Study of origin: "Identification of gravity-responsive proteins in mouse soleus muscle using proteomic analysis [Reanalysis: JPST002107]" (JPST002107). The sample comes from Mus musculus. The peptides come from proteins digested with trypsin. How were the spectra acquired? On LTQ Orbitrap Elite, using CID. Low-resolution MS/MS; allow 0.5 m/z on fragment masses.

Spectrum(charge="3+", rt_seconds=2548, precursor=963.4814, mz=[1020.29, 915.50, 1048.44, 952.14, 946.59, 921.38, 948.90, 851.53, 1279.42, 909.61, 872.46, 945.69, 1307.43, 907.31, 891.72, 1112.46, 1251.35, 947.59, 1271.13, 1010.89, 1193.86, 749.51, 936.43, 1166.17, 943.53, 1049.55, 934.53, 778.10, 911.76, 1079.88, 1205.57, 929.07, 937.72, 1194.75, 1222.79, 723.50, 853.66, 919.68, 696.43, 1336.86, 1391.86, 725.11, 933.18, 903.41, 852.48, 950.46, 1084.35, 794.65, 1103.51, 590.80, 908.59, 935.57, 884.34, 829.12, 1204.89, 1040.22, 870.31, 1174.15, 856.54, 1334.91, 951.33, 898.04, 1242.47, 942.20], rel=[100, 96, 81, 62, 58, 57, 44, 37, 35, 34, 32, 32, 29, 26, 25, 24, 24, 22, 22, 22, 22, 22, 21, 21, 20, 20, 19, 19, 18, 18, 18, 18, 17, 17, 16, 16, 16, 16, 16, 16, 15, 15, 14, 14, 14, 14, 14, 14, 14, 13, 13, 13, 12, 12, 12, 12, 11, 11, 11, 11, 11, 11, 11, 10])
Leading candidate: FKLNYKPQE[+57.0215]EYPDLSKHNNHMAK (0.30); else FKLNYKPQEE[+57.0215]YPDLSKHNNHMAK (0.15)
Positional isomers that this scan does not fully resolve.
Precursor neutral mass: 2887.422 Da
Marked peaks (first sequence): 851.53 = y7; 1391.86 = y12; 778.10 = y13++; 1048.44 = y17++; 1307.43 = y21++; 794.65 = b6; 1205.57 = b9; 749.51 = b11++; 946.59 = b15-H2O++; 696.43 = y12++ or y6-H2O; 852.48 = y7 isotope